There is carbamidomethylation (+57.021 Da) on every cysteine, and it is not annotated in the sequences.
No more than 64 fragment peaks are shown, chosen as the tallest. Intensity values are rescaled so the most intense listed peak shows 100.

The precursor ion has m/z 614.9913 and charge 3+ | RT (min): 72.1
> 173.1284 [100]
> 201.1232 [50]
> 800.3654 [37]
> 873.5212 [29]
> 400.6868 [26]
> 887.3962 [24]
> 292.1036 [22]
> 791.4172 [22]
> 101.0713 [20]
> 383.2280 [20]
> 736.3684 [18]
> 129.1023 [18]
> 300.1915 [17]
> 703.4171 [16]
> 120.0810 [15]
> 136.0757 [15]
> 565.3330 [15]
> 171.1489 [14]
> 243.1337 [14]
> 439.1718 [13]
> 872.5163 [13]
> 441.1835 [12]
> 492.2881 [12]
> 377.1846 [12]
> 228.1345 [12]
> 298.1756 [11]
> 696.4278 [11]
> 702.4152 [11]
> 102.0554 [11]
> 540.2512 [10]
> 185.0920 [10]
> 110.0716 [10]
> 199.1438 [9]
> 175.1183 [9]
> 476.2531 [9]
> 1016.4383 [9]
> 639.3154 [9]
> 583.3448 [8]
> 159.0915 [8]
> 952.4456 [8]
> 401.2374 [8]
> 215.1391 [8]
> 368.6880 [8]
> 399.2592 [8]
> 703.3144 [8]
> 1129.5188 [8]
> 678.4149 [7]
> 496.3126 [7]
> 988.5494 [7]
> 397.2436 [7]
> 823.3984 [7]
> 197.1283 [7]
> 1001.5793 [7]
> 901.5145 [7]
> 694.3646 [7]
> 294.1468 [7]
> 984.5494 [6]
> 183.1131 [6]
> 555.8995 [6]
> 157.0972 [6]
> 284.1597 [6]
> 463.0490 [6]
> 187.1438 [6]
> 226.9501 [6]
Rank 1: TVVVTTILESPYVM[Oxidation]M[Oxidation]K
Probability: 99%
PTMs: oxidation on M14 and oxidation on M15; Molecular formula: C82H139N17O26S2; Mass error: +0.1 ppm; Bonds covered: 11 of 15; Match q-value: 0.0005; From protein: Glutamate receptor (GRIA2, A0A4X1U552); Residues: 415-430; Protein's organism: Sus scrofa
Matched peaks:
102.0554	immonium E
129.1023	y1-H2O
136.0757	immonium Y
157.0972	int. SP-CO
171.1489	int. VV-CO
173.1284	a2
183.1131	b2-H2O
185.0920	int. SP
187.1438	int. TI-CO
197.1283	int. TI-H2O
199.1438	int. VV
201.1232	b2
215.1391	int. TI
243.1337	int. LE
294.1468	y2
300.1915	b3
368.6880	y6-CH4SO²⁺
377.1846	y3-CH4SO
399.2592	b4
400.6868	y6²⁺
401.2374	int. VVTT
441.1835	y3
476.2531	y4-CH4SO
540.2512	y4
583.3448	b6-H2O
639.3154	y5-CH4SO
696.4278	b7-H2O
703.3144	y5
736.3684	y6-CH4SO
800.3654	y6
823.3984	y7-CH4SO
887.3962	y7
952.4456	y8-CH4SO
1016.4383	y8
1129.5188	y9

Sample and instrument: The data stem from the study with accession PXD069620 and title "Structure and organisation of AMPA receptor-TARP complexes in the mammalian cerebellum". The sample was taken from Sus scrofa domesticus. Sample details: material: cerebellar synaptosome AMPA receptor complexes; treatment: GluA4 nanobody (Nb74) pull-down. The digesting enzyme was trypsin. Run on Q Exactive Plus, fragmented with HCD.